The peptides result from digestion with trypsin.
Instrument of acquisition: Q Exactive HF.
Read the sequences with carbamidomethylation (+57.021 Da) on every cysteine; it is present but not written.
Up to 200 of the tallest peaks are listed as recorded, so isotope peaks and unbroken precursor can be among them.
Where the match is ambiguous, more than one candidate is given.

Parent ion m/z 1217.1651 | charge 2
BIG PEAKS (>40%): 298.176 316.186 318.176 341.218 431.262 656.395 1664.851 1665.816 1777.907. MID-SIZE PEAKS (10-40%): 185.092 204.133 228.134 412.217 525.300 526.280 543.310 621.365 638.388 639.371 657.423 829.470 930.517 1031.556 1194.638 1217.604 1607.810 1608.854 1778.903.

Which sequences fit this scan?
TTLLNIIGGLDQYTTGDLLINGK 0.99

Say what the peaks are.
185.092	b2-H2O
204.133	y2
228.134	internal LN
298.176	b3-H2O
316.186	b3
318.176	y3
341.218	internal LLN
431.262	y4
525.300	b5-H2O
526.280	b5-NH3
543.310	b5
638.388	b6-H2O
639.371	b6-NH3
656.395	b6
657.423	y6
829.470	y8
930.517	y9
1031.556	y10
1194.638	y11
1607.810	y15
1664.851	y16
1777.907	y17
1778.903	y17 M+1